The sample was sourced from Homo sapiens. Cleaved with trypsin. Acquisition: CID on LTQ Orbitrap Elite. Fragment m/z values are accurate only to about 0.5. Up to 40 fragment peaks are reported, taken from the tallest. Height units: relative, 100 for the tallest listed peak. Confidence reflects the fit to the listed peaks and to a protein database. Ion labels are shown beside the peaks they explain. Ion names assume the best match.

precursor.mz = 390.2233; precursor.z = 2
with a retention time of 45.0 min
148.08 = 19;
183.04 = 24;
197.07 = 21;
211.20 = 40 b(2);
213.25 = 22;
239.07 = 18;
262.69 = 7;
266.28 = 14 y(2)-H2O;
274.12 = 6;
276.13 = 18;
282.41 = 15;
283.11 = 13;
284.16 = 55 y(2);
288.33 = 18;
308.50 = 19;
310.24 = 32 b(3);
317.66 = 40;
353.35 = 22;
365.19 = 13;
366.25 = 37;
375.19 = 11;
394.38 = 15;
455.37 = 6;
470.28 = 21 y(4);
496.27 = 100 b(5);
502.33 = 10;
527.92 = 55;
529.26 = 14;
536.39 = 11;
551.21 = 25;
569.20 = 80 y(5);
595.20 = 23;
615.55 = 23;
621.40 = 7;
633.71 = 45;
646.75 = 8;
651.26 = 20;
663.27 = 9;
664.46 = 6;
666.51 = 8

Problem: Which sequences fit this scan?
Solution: PLVADHK (fairly high, 90%)

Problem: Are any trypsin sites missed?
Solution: None.

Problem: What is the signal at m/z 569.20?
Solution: The peak at m/z 569.20 is assigned to y(5), which represents the last 5 residues (VADHK), charge 1+.

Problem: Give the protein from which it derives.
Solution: Hepatocyte growth factor activator serine protease (HGFAC, Q04756), residues 560 to 566.

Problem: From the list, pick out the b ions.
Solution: b2, b3 and b5.